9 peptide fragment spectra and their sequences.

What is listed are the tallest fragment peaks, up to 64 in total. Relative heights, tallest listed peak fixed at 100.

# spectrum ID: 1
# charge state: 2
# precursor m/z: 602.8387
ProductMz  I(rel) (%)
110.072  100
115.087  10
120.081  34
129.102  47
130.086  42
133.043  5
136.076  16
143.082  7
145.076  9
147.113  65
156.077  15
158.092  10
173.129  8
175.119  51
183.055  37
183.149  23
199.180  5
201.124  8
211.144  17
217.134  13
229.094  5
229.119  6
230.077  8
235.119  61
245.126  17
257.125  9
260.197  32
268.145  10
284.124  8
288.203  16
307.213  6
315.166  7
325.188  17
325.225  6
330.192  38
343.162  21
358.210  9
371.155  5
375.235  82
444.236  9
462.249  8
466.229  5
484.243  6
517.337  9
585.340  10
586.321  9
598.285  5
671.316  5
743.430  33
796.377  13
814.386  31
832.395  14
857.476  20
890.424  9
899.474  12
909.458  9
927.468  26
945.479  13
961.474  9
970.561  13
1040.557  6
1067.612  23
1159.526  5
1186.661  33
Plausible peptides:
1) HPLNPEGSIIK (very strong)
Fragment assignments:
* 147.113 = y1
* 260.197 = y2
* 517.337 = y5
* 743.430 = y7
* 857.476 = y8
* 970.561 = y9
* 1067.612 = y10
* 235.119 = b2
* 462.249 = b4
* 832.395 = b8
* 945.479 = b9
* 129.102 = y1-H2O
* 130.086 = y1-NH3
* 330.192 = b3-H2O
* 444.236 = b4-H2O
* 671.316 = b6-NH3
* 814.386 = b8-H2O
* 927.468 = b9-H2O
* 1040.557 = b10-H2O
* 173.129 = int SI-CO
* 183.149 = int PL-CO
* 201.124 = int SI
* 211.144 = int PL
* 284.124 = int PEG
* 325.188 = int PLN
* 371.155 = int PEGS
* 484.243 = int PEGSI
* 110.072 = immonium H

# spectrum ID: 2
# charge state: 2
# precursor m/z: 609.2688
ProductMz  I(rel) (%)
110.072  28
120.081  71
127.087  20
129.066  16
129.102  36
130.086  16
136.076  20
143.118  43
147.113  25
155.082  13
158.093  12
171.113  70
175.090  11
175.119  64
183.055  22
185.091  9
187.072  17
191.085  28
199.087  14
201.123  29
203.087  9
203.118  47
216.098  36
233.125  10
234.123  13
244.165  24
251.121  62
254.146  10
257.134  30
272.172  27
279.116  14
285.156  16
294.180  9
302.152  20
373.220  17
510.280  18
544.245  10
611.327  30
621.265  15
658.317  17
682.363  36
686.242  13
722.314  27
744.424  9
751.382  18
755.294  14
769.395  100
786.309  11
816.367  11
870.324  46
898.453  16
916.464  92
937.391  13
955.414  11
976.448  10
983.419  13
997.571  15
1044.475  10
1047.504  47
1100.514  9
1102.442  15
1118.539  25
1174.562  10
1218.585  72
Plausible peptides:
1) LGNFTEM(ox)M(ox)SR (strong)
Fragment assignments:
* 175.119 = y1
* 786.309 = y6
* 171.113 = b2
* 285.156 = b3
* 158.093 = y1-NH3
* 621.265 = y5-CH4SO
* 722.314 = y6-CH4SO
* 983.419 = y8-CH4SO
* 143.118 = a2
* 120.081 = immonium F

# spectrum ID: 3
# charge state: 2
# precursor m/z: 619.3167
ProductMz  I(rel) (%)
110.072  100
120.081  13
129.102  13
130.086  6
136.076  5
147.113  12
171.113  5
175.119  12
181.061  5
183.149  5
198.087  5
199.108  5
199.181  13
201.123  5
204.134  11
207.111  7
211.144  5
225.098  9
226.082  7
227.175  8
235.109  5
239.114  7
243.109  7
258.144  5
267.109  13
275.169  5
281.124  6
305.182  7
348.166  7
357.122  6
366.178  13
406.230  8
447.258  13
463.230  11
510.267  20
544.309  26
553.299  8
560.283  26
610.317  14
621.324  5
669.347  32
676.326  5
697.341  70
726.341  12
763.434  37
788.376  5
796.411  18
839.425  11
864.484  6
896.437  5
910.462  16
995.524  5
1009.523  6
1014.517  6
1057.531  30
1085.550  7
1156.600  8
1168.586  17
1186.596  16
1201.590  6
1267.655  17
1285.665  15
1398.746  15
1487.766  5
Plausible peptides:
1) QNMTPLFTSAK (very strong)
Fragment assignments:
* 147.113 = y1
* 305.182 = y3
* 406.230 = y4
* 553.299 = y5
* 763.434 = y7
* 864.484 = y8
* 995.524 = y9
* 243.109 = b2
* 129.102 = y1-H2O
* 130.086 = y1-NH3
* 201.123 = y2-NH3
* 225.098 = b2-H2O
* 226.082 = b2-NH3
* 357.122 = b3-NH3
* 610.317 = prec-H2O^2
* 120.081 = immonium F

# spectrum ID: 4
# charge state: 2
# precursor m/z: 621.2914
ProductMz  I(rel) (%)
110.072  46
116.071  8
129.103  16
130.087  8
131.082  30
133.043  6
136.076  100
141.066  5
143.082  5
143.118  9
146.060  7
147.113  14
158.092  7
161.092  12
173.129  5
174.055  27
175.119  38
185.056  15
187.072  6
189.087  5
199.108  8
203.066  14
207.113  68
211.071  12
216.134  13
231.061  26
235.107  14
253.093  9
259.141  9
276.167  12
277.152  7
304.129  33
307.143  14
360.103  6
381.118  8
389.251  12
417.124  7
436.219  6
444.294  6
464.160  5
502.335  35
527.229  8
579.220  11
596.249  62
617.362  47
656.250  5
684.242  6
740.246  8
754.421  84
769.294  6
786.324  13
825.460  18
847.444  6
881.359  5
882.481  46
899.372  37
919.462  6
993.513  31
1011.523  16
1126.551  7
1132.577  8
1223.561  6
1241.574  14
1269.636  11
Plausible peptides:
1) DDEGAHDLITR (very strong)
Fragment assignments:
* 175.119 = y1
* 276.167 = y2
* 389.251 = y3
* 502.335 = y4
* 617.362 = y5
* 754.421 = y6
* 825.460 = y7
* 882.481 = y8
* 1011.523 = y9
* 1126.551 = y10
* 231.061 = b2
* 360.103 = b3
* 417.124 = b4
* 740.246 = b7
* 158.092 = y1-NH3
* 259.141 = y2-NH3
* 993.513 = y9-H2O
* 203.066 = a2
* 1241.574 = prec
* 187.072 = int EG
* 253.093 = int HD
* 110.072 = immonium H

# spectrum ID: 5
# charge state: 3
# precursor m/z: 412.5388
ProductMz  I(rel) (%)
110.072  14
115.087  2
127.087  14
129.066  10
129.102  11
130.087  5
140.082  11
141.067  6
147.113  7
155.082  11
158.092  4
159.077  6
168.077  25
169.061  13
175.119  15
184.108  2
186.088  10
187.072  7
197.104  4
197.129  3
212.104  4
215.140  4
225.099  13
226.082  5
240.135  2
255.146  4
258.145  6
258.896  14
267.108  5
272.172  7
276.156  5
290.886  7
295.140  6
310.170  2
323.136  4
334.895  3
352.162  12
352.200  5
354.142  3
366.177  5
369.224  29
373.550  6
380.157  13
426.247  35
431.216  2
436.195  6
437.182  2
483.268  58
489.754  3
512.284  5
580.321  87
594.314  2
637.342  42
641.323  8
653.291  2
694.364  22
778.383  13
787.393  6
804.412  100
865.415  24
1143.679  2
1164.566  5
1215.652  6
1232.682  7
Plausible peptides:
1) AGEISHEVHEK (strong)
Fragment assignments:
* 147.113 = y1
* 276.156 = y2
* 512.284 = y4
* 641.323 = y5
* 778.383 = y6
* 865.415 = y7
* 489.754 = y8^2
* 1164.566 = y10
* 129.066 = b2
* 129.102 = y1-H2O
* 130.087 = y1-NH3
* 258.145 = y2-H2O
* 110.072 = immonium H

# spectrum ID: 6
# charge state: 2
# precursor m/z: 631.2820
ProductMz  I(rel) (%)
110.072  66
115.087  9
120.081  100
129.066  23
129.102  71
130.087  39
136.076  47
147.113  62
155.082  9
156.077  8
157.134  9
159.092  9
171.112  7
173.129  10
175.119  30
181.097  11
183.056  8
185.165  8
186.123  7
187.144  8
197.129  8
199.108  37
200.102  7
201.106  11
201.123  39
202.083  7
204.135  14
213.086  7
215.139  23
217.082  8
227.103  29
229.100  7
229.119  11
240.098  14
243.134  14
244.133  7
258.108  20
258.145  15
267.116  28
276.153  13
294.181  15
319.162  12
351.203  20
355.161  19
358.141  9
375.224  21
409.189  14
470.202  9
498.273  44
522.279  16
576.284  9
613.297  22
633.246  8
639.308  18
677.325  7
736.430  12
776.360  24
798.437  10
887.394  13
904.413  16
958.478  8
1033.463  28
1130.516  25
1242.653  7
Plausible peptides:
1) MPEQYDFGFK (very strong)
Fragment assignments:
* 147.113 = y1
* 294.181 = y2
* 351.203 = y3
* 498.273 = y4
* 613.297 = y5
* 776.360 = y6
* 904.413 = y7
* 1033.463 = y8
* 1130.516 = y9
* 229.100 = b2
* 358.141 = b3
* 129.102 = y1-H2O
* 130.087 = y1-NH3
* 887.394 = y7-NH3
* 201.106 = a2
* 355.161 = int PEQ
* 120.081 = immonium F
* 136.076 = immonium Y

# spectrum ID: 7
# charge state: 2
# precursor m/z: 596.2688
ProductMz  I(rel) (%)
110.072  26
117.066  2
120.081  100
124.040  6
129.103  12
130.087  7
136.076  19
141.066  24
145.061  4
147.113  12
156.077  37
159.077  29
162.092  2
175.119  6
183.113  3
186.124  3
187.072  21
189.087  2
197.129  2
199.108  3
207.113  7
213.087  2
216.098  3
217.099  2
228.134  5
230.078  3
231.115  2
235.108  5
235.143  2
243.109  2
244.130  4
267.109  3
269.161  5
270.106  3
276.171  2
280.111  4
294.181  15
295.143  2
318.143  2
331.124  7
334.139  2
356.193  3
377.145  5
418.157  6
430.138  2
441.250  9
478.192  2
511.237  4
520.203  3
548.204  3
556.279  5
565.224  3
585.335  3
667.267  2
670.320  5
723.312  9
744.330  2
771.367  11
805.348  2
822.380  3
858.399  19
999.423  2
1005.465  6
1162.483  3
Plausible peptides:
1) GEFSTNDFFK (very strong)
Fragment assignments:
* 147.113 = y1
* 294.181 = y2
* 441.250 = y3
* 556.279 = y4
* 670.320 = y5
* 771.367 = y6
* 858.399 = y7
* 1005.465 = y8
* 187.072 = b2
* 334.139 = b3
* 129.103 = y1-H2O
* 130.087 = y1-NH3
* 276.171 = y2-H2O
* 159.077 = a2
* 189.087 = int ST
* 207.113 = int FS-CO
* 216.098 = int TN
* 217.099 = int FS-H2O
* 230.078 = int ND
* 235.108 = int FS
* 295.143 = int FF
* 331.124 = int TND
* 377.145 = int NDF
* 418.157 = int STND
* 478.192 = int TNDF
* 120.081 = immonium F

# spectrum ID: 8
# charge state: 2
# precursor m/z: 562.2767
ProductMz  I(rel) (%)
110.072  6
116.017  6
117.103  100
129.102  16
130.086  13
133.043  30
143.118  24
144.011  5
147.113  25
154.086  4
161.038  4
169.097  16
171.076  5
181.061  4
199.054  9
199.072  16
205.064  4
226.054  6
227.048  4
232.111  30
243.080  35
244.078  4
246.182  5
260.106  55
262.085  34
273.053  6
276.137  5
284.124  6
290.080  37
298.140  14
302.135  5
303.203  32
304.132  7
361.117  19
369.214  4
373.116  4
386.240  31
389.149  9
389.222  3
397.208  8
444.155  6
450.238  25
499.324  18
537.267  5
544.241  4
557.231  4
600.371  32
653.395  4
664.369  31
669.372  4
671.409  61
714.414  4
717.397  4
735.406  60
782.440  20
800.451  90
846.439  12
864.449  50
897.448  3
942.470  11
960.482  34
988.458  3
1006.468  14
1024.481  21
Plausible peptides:
1) VC(cam)EATLM(ox)GVK (very strong)
Fragment assignments:
* 147.113 = y1
* 246.182 = y2
* 303.203 = y3
* 450.238 = y4
* 664.369 = y6
* 735.406 = y7
* 864.449 = y8
* 1024.481 = y9
* 260.106 = b2
* 389.149 = b3
* 129.102 = y1-H2O
* 130.086 = y1-NH3
* 386.240 = y4-CH4SO
* 499.324 = y5-CH4SO
* 600.371 = y6-CH4SO
* 671.409 = y7-CH4SO
* 717.397 = y7-H2O
* 800.451 = y8-CH4SO
* 846.439 = y8-H2O
* 960.482 = y9-CH4SO
* 1006.468 = y9-H2O
* 232.111 = a2
* 284.124 = int EAT-H2O
* 302.135 = int EAT
* 304.132 = int M(ox)GV
* 361.117 = int C(cam)EA
* 133.043 = immonium C(cam)

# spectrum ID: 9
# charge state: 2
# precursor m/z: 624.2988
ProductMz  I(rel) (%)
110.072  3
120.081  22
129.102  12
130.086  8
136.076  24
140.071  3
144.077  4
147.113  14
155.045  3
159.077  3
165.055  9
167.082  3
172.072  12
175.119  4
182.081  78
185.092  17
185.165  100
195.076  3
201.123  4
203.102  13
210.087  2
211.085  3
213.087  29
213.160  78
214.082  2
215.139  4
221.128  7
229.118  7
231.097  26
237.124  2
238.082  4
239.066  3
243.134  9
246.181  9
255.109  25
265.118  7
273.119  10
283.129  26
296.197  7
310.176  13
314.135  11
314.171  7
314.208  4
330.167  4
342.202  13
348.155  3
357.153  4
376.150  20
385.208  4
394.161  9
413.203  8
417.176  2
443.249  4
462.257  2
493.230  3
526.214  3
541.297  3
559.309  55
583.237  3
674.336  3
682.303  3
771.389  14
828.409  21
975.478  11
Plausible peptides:
1) NGTFGPDPSEVK (very strong)
Fragment assignments:
* 147.113 = y1
* 246.181 = y2
* 462.257 = y4
* 559.309 = y5
* 674.336 = y6
* 771.389 = y7
* 828.409 = y8
* 975.478 = y9
* 172.072 = b2
* 273.119 = b3
* 129.102 = y1-H2O
* 130.086 = y1-NH3
* 541.297 = y5-H2O
* 155.045 = b2-NH3
* 255.109 = b3-H2O
* 144.077 = a2
* 314.135 = int PSE
* 413.203 = int PSEV
* 417.176 = int FGPD
* 526.214 = int PDPSE
* 120.081 = immonium F

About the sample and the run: The study covers Spodoptera frugiperda and Trichoplusia ni. Proteolysis was carried out with trypsin. Peaks come from MaxQuant's processed lists, in which most multiply charged fragments are given as 1+.